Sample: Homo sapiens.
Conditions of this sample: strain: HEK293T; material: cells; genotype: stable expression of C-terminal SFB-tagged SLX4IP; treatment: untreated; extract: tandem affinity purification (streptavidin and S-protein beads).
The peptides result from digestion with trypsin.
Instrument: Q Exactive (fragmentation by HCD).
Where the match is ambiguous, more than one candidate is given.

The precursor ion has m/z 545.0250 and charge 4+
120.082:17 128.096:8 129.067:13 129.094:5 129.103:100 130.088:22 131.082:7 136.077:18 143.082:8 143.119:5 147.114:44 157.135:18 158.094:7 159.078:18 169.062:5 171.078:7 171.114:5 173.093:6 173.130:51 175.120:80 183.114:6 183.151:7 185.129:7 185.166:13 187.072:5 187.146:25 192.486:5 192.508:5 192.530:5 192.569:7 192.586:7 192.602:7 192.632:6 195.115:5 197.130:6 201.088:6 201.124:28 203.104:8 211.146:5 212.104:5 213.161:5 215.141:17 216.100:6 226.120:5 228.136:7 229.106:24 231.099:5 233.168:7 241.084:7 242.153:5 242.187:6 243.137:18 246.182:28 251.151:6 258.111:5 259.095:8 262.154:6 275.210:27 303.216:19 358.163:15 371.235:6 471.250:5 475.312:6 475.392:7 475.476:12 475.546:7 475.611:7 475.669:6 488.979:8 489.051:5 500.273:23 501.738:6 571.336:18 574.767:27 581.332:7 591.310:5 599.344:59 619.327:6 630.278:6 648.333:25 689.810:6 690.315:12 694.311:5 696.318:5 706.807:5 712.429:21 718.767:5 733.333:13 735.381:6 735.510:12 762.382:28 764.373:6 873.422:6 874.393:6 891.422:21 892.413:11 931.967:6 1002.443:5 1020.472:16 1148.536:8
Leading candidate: KLEEVLSTEGAEENGNSDKK
Reliability: almost certain, 99%
Monoisotopic mass: 2176.0495 Da
Bonds covered: 14 of 19
From protein: Protein phosphatase 1G (PPM1G, O15355)
Location: 521-540
Order taken from the database: K1-L2, T8-E9, G10-A11, N16-D18
Ions assigned: 147.114 (y1); 275.210 (y2); 591.310 (y5); 648.333 (y6); 762.382 (y7); 891.422 (y8); 1020.472 (y9); 1148.536 (y11); 574.767 (y11^2); 689.810 (y13^2); 733.333 (y14^2); 242.187 (b2); 371.235 (b3); 500.273 (b4); 599.344 (b5); 712.429 (b6); 129.103 (y1-H2O); 130.088 (y1-NH3); 873.422 (y8-H2O); 874.393 (y8-NH3); 1002.443 (y9-H2O); 501.738 (y9-H2O^2); 630.278 (y12-H2O^2); 581.332 (b5-H2O); 258.111 (internal EGA); 358.163 (internal EEV); 471.250 (internal LEEV)